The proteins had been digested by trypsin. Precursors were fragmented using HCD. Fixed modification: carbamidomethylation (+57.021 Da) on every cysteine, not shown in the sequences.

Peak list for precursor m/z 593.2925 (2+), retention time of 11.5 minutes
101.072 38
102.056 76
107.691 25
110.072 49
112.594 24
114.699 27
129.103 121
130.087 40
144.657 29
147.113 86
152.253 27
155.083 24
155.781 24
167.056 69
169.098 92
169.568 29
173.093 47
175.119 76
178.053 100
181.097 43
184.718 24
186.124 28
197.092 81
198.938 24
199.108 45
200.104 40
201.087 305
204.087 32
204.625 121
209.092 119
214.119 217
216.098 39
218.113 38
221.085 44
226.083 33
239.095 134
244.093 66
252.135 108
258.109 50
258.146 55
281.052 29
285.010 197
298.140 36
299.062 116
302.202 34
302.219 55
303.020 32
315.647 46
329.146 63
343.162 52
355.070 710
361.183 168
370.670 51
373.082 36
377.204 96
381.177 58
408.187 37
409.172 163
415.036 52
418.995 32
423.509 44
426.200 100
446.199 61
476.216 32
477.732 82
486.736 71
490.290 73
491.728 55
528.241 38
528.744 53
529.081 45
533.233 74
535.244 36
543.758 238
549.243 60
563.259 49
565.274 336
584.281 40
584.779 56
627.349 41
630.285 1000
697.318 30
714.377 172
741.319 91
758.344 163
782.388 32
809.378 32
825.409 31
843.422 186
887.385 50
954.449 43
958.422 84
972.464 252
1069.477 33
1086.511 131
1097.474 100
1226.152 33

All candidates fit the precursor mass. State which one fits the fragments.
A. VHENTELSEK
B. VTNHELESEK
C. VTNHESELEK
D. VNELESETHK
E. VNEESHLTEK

E, that is, VNEESHLTEK. Matched ions (b and y): 3 for A, 3 for B, 3 for C, 8 for D and 13 for E.

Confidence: confident
Fragment matches:
immonium E: 102.056
immonium H: 110.072
y1-H2O: 129.103
y1-NH3: 130.087
y1: 147.113
a2: 186.124
b2-NH3: 197.092
b2: 214.119
y2-H2O: 258.146
b3: 343.162
y3: 377.204
y8-H2O 2+: 477.732
y8 2+: 486.736
y4: 490.290
y9-NH3 2+: 535.244
y9 2+: 543.758
p-H2O 2+: 584.281
p-NH3 2+: 584.779
y5: 627.349
y6: 714.377
b7: 809.378
y7-H2O: 825.409
y7: 843.422
y8-H2O: 954.449
y8: 972.464
y9-NH3: 1069.477
y9: 1086.511